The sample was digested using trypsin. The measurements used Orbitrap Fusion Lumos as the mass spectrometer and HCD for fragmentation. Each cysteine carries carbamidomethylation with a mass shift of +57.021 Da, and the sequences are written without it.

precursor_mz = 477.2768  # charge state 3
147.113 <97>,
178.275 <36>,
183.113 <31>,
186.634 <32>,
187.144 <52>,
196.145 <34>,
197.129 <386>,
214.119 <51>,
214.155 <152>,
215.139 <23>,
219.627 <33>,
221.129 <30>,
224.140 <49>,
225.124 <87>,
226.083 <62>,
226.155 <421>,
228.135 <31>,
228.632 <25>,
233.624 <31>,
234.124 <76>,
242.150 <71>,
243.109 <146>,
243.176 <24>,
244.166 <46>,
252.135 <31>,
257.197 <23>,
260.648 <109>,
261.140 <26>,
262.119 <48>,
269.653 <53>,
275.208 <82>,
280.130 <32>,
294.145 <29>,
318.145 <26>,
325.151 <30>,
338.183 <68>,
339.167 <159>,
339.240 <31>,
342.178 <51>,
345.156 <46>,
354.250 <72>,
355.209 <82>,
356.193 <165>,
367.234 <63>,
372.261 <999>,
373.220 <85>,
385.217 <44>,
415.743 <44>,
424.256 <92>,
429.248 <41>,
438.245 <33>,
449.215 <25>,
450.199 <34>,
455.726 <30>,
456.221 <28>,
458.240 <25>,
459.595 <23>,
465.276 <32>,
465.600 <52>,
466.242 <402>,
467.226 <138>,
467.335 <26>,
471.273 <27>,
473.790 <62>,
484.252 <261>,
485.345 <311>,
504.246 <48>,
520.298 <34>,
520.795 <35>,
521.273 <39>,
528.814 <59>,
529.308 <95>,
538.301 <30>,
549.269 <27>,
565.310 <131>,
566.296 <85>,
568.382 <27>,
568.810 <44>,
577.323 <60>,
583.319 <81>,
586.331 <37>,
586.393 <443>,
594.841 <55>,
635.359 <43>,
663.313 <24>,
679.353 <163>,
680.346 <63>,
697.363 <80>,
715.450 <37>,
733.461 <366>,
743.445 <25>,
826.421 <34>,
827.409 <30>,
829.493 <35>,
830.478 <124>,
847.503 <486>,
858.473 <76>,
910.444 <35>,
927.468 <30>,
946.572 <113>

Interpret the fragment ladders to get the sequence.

Taking the precursor at m/z 477.2768 with its charge of 3+, we get a neutral mass of 1428.809 Da.

y series, reading in from the C-terminus, initial value water plus a proton (19.018):
y1 147.113: +128.095 = K
y2 275.208: +128.095 = K
y3 372.261: +97.053 = P
y4 485.345: +113.084 = L/I
y5 586.393: +101.048 = T
y6 733.461: +147.068 = F
y7 847.503: +114.042 = N
y8 946.572: +99.069 = V
End of the y ladder to MH+: 483.24 = a gap (residues unknown)

b ions in order from the N-terminus, measured from a proton (1.007):
b2 242.150: +241.143 = maybe L/I + Q; order not shown
b3 356.193: +114.043 = N
b4 484.252: +128.059 = Q
b5 583.319: +99.067 = V
b6 697.363: +114.044 = N

Result: [241.143 Da]NQVNFTLPKK, incomplete where a mass is shown. Read L as L or I.

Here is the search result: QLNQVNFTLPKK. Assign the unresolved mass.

QL accounts for the 241.143 gap (calc. 241.143).
Peptide mass: 1428.809 Da (calculated).

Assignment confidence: high
Peak annotations:
- 147.113: y1+
- 186.634: y3++
- 187.144: TL-CO internal
- 197.129: TL-H2O internal
- 214.119: VN internal
- 214.155: a2+
- 215.139: TL internal
- 224.140: b2-H2O+
- 225.124: b2-NH3+
- 226.155: PK internal
- 228.135: LN internal
- 234.124: NF-CO internal
- 242.150: b2+
- 243.109: NQ internal
- 243.176: y4++
- 257.197: y2-H2O+
- 262.119: NF internal
- 275.208: y2+
- 338.183: b3-H2O+
- 339.167: b3-NH3+
- 339.240: LPK internal
- 342.178: NQV internal
- 354.250: y3-H2O+
- 356.193: b3+
- 367.234: y6++
- 372.261: y3+
- 415.743: y7-NH3++
- 424.256: y7++
- 456.221: NQVN internal
- 465.276: y8-NH3++
- 466.242: b4-H2O+
- 467.226: b4-NH3+
- 467.335: y4-H2O+
- 471.273: p-H2O+++
- 473.790: y8++
- 484.252: b4+
- 485.345: y4+
- 528.814: y9-H2O++
- 529.308: y9-NH3++
- 565.310: b5-H2O+
- 566.296: b5-NH3+
- 568.382: y5-H2O+
- 583.319: b5+
- 586.331: y10-NH3++
- 586.393: y5+
- 594.841: y10++
- 679.353: b6-H2O+
- 697.363: b6+
- 715.450: y6-H2O+
- 733.461: y6+
- 826.421: b7-H2O+
- 827.409: b7-NH3+
- 829.493: y7-H2O+
- 830.478: y7-NH3+
- 847.503: y7+
- 927.468: b8-H2O+
- 946.572: y8+